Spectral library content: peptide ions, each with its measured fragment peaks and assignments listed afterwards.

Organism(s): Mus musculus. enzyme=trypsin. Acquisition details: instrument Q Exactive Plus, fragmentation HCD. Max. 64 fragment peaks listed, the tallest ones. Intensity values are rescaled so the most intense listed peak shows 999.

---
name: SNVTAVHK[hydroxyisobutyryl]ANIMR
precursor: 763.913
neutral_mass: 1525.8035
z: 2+
mzs: [110.072, 157.061, 170.118, 173.092, 173.480, 174.088, 175.120, 185.056, 187.145, 201.125, 202.083, 233.151, 237.135, 254.151, 256.130, 273.155, 284.089, 284.174, 289.134, 301.152, 306.160, 316.187, 334.198, 352.200, 356.158, 367.163, 384.189, 385.177, 391.219, 400.221, 402.198, 409.220, 410.204, 419.246, 437.216, 438.197, 451.267, 455.226, 456.218, 470.264, 473.234, 478.262, 488.273, 527.798, 533.288, 537.277, 563.316, 572.307, 604.326, 613.838, 663.375, 709.364, 726.395, 755.409, 818.458, 895.489, 938.499, 955.518, 1054.587, 1108.589, 1125.623, 1209.662, 1226.671, 1325.748]
intensities: [160, 54, 118, 41, 49, 57, 158, 80, 38, 62, 975, 58, 45, 66, 97, 43, 100, 40, 38, 216, 53, 43, 92, 81, 52, 82, 138, 47, 47, 37, 100, 37, 50, 36, 35, 75, 36, 192, 48, 122, 81, 288, 543, 70, 118, 46, 59, 50, 363, 122, 61, 61, 36, 44, 585, 36, 79, 999, 488, 45, 440, 37, 509, 67]
assignment: ["imm(H)", null, null, "int(TA)", null, "a2", "y1", "b2-NH3", null, "int(VT)", "b2", null, "int(VH)", null, null, "a3", null, null, "y2-NH3", "b3", "y2", null, null, "int(HK[hydroxyisobutyryl])", null, null, "b4-H2O", "b4-NH3", null, "int(K[hydroxyisobutyryl]AN)", "b4", "int(TAVH)", null, "y3", null, null, "int(VHK[hydroxyisobutyryl])", "b5-H2O", null, null, "b5", "y7^2", null, "y8^2", "y4", "int(HK[hydroxyisobutyryl]AN)", "y9^2", "b6", "y5", "y10^2", "y11^2", "b7", null, null, "y6", null, "y7-NH3", "y7", "y8", null, "y9", null, "y10", "y11"]
How sure: fairly confident

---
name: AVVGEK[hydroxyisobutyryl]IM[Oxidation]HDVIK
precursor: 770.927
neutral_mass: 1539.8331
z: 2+
mzs: [110.071, 129.103, 130.087, 136.076, 143.118, 147.113, 152.107, 157.097, 170.118, 171.113, 173.481, 187.145, 225.160, 260.197, 270.182, 286.141, 326.172, 327.206, 401.204, 474.294, 499.203, 500.273, 506.744, 511.310, 542.285, 543.310, 548.284, 584.293, 604.342, 611.355, 612.285, 636.343, 653.872, 670.387, 685.875, 694.390, 727.344, 758.392, 762.417, 807.477, 849.414, 871.474, 875.490, 913.409, 948.482, 949.474, 984.489, 1012.481, 1021.608, 1047.547, 1061.574, 1085.601, 1111.548, 1118.589, 1125.559, 1150.648, 1182.592, 1207.668, 1217.656, 1253.664, 1271.669, 1281.651, 1306.738, 1370.732]
intensities: [64, 205, 221, 75, 906, 384, 62, 79, 339, 999, 169, 139, 89, 254, 91, 78, 78, 91, 180, 136, 68, 110, 97, 80, 82, 75, 108, 63, 115, 229, 94, 120, 135, 61, 219, 178, 65, 259, 68, 235, 129, 195, 63, 93, 154, 63, 64, 233, 182, 124, 87, 116, 116, 105, 90, 87, 79, 416, 80, 63, 283, 74, 221, 120]
assignment: ["imm(H)", "y1-H2O", "y1-NH3", null, "a2", "y1", null, "int(VG)", null, "b2", null, null, null, "y2", "b3", "int(VGE)", null, "b4", "int(GEK[hydroxyisobutyryl])", "y4", "int(M[Oxidation]HDV)", "int(VGEK[hydroxyisobutyryl])", null, "y8-CH4SO^2", null, "y8^2", null, null, "y10-CH4SO^2", "y5", null, "y10^2", "y11-CH4SO^2", "b6", "y11^2", "y6-CH4SO", null, "y6", "precursor-NH3^2", "y7-CH4SO", null, "y7", null, null, null, null, null, null, "y8-CH4SO", null, null, "y8", null, "b10-CH4SO", null, "y9-CH4SO", "b10", "y10-CH4SO", "b11-CH4SO", "y10-H2O", "y10", "b11", "y11-CH4SO", "y11"]
How sure: fairly confident

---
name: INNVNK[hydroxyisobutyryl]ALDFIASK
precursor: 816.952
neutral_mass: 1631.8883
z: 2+
mzs: [120.081, 129.103, 130.086, 136.075, 143.082, 147.113, 152.107, 170.118, 171.077, 173.475, 183.113, 186.124, 187.145, 191.085, 200.139, 211.107, 212.067, 214.118, 216.135, 219.081, 228.135, 229.094, 230.078, 234.145, 283.139, 288.101, 300.158, 305.183, 311.137, 325.152, 328.163, 329.183, 342.178, 349.172, 355.070, 376.187, 379.197, 396.225, 400.222, 418.268, 441.248, 447.225, 448.236, 514.293, 518.261, 542.295, 565.338, 595.302, 628.333, 667.316, 680.367, 775.408, 793.450, 809.446, 864.489, 874.460, 940.483, 1019.512, 1053.566, 1078.624, 1175.641, 1192.658, 1226.634, 1291.749]
intensities: [216, 311, 90, 108, 584, 305, 139, 731, 118, 161, 223, 307, 306, 510, 142, 222, 123, 161, 178, 268, 999, 480, 149, 645, 99, 102, 117, 648, 134, 200, 285, 387, 827, 194, 118, 147, 212, 93, 161, 298, 116, 260, 167, 113, 108, 107, 362, 210, 137, 125, 323, 123, 353, 145, 741, 112, 168, 120, 98, 260, 145, 495, 101, 103]
assignment: ["imm(F)", "y1-H2O", "y1-NH3", null, null, "y1", null, null, null, null, null, "int(NV-CO)", null, null, "a2", "b2-NH3", null, "int(NV)", "y2-H2O", null, "b2", "int(NN)", null, "y2", null, null, "int(ALD)", "y3", null, "b3-NH3", "int(NNV)", "int(NK[hydroxyisobutyryl])", "b3", null, null, "int(LDF)", null, null, "int(NK[hydroxyisobutyryl]A)", "y4", "b4", "int(ALDF)", null, "int(K[hydroxyisobutyryl]ALD)", null, "int(NVNK[hydroxyisobutyryl])", "y5", null, null, null, "y6", null, "y7", null, "y8", null, null, null, null, "y9", "y10-NH3", "y10", null, "y11"]
How sure: fairly confident